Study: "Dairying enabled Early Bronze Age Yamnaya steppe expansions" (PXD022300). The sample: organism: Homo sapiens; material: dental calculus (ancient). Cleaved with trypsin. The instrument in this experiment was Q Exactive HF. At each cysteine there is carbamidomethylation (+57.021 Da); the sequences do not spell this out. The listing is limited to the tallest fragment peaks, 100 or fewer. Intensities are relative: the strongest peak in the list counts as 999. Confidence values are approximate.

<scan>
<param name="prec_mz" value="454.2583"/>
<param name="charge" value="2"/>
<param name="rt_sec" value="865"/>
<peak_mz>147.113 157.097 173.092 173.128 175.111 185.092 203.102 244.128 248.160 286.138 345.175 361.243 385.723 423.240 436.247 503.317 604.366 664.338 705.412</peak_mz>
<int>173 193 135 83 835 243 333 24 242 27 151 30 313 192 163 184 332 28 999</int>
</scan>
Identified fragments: {"y1+": 147.113, "y2+": 248.160, "y3+": 361.243, "y5+": 503.317, "y6+": 604.366, "y7+": 705.412, "b2+": 203.102, "b2-H2O+": 185.092, "b3-H2O+": 286.138, "internal TA": 173.092, "internal TAA": 244.128, "internal TTAA": 345.175}
Best match: TTTTAAITK - confident
Elemental formula: C38H70N10O15
Intensity explained: 61%
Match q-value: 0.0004
Observed mass: 906.502 Da
Residues whose order the peaks leave open: none